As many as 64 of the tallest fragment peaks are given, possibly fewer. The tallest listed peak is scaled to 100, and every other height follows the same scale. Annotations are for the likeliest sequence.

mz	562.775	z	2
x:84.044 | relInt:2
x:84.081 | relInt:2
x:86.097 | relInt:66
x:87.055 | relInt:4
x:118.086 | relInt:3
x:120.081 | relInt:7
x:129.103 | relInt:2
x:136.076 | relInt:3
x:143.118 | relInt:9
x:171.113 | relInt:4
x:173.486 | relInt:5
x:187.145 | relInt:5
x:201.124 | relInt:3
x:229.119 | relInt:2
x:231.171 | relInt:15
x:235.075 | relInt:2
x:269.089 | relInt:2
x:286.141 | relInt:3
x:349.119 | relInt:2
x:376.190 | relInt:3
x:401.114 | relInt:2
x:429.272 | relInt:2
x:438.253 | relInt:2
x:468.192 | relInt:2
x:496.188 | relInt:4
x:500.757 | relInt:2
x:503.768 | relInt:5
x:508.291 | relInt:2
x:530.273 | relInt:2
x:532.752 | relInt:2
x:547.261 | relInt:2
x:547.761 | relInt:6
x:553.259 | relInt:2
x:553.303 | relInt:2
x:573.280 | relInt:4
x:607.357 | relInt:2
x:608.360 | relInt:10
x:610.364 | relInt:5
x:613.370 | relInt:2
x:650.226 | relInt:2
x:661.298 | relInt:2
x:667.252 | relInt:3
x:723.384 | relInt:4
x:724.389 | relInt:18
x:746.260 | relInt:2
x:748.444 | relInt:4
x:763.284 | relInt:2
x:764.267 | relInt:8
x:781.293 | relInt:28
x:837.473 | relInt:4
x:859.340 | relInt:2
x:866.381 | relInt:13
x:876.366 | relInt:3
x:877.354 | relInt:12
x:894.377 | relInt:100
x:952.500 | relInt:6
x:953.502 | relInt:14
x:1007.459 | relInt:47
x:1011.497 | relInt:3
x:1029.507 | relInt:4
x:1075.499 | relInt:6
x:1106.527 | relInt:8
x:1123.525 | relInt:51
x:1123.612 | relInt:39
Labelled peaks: 894.377 -> b9, 86.097 -> immonium L/I, 1007.459 -> b10, 781.293 -> b8, 231.171 -> y2, 866.381 -> a9, 877.354 -> b9-NH3, 764.267 -> b8-NH3, 120.081 -> immonium F, 496.188 -> b5, 87.055 -> immonium N, 876.366 -> b9-H2O, 118.086 -> y1, 667.252 -> b7, 468.192 -> a5, 349.119 -> b4, 763.284 -> b8-H2O, 650.226 -> b7-NH3, 235.075 -> b2
Best match: SM[+15.9949]GGFGNNIIV, 99%
Mods: oxidation on M2
Formula: C48H77N13O16S
Calculated mass: 1123.5332 Da
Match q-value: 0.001
Protein match: Activating molecule in BECN1-regulated autophagy protein 1 (AMBRA1, Q9C0C7)
Protein positions: 1174-1184
Taxon: Homo sapiens
Order not fixed by the main ion series: S1-M2, G6-N7

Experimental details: Sample: Homo sapiens. Sample conditions: run type: fraction series; strain: SK-N-MC expressing HLA-A*02:01; material: cells; health: Ewing sarcoma; treatment: untreated; extract: HLA class I peptides (bb7.2 immunoprecipitation); fraction: 5. Sample preparation did not include digestion with a protease. Analysis was carried out on Orbitrap Fusion.